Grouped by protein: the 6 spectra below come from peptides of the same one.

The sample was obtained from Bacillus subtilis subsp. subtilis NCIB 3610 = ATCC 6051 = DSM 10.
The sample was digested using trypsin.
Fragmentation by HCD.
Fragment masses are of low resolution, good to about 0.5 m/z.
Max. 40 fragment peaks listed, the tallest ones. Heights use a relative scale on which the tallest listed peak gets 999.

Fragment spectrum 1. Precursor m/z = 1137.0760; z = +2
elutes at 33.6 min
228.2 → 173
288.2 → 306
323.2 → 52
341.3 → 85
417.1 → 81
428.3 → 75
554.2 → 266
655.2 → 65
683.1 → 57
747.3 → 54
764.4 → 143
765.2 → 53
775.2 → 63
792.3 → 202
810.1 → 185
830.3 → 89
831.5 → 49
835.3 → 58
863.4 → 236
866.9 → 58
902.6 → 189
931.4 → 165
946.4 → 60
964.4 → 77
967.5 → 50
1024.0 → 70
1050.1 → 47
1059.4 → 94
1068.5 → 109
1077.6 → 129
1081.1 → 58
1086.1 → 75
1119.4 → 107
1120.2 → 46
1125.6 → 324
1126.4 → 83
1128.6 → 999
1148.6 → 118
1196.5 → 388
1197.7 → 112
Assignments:
- b2, 228.2
- y2, 288.2
- b3-H2O, 323.2
- b3, 341.3
- y3, 417.1
- y4, 554.2
- y5, 683.1
- a7, 764.4
- b7-NH3, 775.2
- b7, 792.3
- y14++, 810.1
- y6, 830.3
- a8, 835.3
- b8, 863.4
- y15++, 866.9
- y16++, 902.6
- y7, 931.4
- b9-H2O, 946.4
- b9, 964.4
- b19++, 1050.1
- b10-H2O, 1059.4
- y8, 1068.5
- b10, 1077.6
- y9, 1125.6
- y9 13C, 1126.4
- b11, 1148.6
- y10, 1196.5
- y10 13C, 1197.7
Plausible peptides:
1. LNLEANHATLAGHTFEHELR (prob. 99%)

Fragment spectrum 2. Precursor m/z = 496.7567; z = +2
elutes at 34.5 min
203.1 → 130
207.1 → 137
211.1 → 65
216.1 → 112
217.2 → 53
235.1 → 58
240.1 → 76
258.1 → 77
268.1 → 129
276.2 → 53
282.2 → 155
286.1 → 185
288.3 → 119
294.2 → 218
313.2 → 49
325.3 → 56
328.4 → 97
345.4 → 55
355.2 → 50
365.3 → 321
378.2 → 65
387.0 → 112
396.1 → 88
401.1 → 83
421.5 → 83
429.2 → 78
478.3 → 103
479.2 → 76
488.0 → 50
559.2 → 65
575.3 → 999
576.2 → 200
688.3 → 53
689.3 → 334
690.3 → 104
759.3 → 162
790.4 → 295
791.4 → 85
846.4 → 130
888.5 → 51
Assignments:
- b2, 203.1
- b3-H2O, 286.1
- y5++, 288.3
- y2, 294.2
- y6++, 345.4
- y3, 365.3
- y7++, 396.1
- b4-NH3, 401.1
- y4, 478.3
- parent-H2O++, 488.0
- y5, 575.3
- y5 13C, 576.2
- y6, 689.3
- y6 13C, 690.3
- y7, 790.4
- y7 13C, 791.4
- b8, 846.4
Plausible peptides:
1. DSTNPLAFK (prob. 99%)

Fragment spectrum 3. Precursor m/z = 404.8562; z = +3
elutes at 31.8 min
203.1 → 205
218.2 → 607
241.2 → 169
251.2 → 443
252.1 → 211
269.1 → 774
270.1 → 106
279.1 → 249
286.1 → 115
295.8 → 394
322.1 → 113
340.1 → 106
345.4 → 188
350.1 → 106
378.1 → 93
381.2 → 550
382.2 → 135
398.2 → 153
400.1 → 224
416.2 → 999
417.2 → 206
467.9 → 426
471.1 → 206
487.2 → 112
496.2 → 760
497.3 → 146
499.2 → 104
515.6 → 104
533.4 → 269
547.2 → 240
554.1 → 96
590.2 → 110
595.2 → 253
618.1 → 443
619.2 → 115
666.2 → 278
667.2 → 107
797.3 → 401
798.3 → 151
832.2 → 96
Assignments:
- y2, 218.2
- a2, 251.2
- b2, 279.1
- y3, 381.2
- y3 13C, 382.2
- b3-H2O, 398.2
- b3, 416.2
- b3 13C, 417.2
- y8++, 467.9
- y4, 496.2
- y4 13C, 497.3
- y9++, 533.4
- b4, 547.2
- y5, 595.2
- b5, 618.1
- b5 13C, 619.2
- y6, 666.2
- y6 13C, 667.2
- y7, 797.3
- y7 13C, 798.3
- b7, 832.2
Plausible peptides:
1. FMHMAVDYAK (prob. 99%)

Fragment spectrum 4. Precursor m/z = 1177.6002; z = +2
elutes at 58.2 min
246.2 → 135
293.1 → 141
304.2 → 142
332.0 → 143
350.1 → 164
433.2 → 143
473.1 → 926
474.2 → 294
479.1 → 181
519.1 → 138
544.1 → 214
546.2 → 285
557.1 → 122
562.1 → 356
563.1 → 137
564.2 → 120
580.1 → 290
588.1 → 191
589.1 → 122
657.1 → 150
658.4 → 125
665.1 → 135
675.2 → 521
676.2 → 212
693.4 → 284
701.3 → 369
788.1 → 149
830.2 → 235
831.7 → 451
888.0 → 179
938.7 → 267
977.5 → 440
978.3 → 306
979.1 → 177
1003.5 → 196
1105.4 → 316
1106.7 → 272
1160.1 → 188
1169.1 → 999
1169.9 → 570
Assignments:
- y2, 246.2
- b3-H2O, 332.0
- b3, 350.1
- y4, 473.1
- y4 13C, 474.2
- b4, 479.1
- b5-H2O, 562.1
- b5-H2O 13C, 563.1
- b5, 580.1
- y5, 588.1
- a6, 665.1
- b6-H2O, 675.2
- b6-H2O 13C, 676.2
- b6, 693.4
- y6, 701.3
- b7-H2O, 788.1
- y7, 830.2
- y14++, 831.7
- y15++, 888.0
- y16++, 938.7
- y8, 977.5
- y8 13C, 978.3
- b9-H2O or y17++, 1003.5
- y9, 1105.4
Plausible peptides:
1. EGYETLLNTDLKFELDNLAR (prob. 99%)

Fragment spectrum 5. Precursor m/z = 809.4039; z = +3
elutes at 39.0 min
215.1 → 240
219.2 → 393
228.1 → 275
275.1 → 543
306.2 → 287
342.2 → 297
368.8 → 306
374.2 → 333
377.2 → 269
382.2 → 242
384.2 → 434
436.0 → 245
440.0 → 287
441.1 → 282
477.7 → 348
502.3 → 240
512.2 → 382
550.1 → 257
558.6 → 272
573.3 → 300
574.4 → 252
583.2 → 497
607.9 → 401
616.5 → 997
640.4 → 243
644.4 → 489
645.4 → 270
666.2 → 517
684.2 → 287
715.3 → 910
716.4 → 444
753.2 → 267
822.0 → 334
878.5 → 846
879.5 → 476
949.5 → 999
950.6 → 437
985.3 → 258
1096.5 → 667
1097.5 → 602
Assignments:
- a2, 219.2
- y2, 275.1
- y3, 374.2
- b8-H2O++, 377.2
- b3, 384.2
- y8++, 440.0
- y4, 502.3
- b5, 512.2
- b11-NH3++ or b11-H2O++, 550.1
- b11++, 558.6
- y5, 573.3
- b6, 583.2
- b12++, 616.5
- y6, 644.4
- y6 13C, 645.4
- b13++ or b7-H2O, 666.2
- b7, 684.2
- y7, 715.3
- y7 13C, 716.4
- b8-H2O, 753.2
- y8, 878.5
- y8 13C, 879.5
- y9, 949.5
- y9 13C, 950.6
- y10, 1096.5
Plausible peptides:
1. FVHGAATSC(+57.02)NADVFAYAAAQVKK (prob. 99%)

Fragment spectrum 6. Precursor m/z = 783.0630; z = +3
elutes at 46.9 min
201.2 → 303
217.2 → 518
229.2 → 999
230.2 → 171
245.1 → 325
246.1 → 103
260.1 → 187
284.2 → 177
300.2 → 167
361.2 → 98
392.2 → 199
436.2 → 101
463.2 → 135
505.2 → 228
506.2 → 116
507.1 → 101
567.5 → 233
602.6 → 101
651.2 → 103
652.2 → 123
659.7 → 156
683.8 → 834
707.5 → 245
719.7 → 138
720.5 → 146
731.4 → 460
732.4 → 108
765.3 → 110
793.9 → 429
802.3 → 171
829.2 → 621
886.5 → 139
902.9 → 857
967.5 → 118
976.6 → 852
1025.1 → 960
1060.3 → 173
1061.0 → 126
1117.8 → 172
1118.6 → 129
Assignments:
- b2, 229.2
- y2, 260.1
- b3, 300.2
- y3, 361.2
- y5, 505.2
- y12++ or y17+++, 651.2
- b11++, 659.7
- y13++, 719.7
- y7, 731.4
- y7 13C, 732.4
- y14++, 793.9
- y8, 802.3
- y15++, 829.2
- y16++, 902.9
- y19++, 1060.3
- y20++, 1117.8
Plausible peptides:
1. LDAPFFAFHDRDIAPEGSTLK (prob. 99%)

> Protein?
Xylose isomerase (xylA, P0CI80).

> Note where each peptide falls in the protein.
DSTNPLAFK (24-32), LDAPFFAFHDRDIAPEGSTLK (99-119), FVHGAATSCNADVFAYAAAQVKK (156-178), EGYETLLNTDLKFELDNLAR (198-217), FMHMAVDYAK (218-227), LNLEANHATLAGHTFEHELR (271-290).

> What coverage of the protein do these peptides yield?
Sequence coverage is 23% (103 of 445 residues).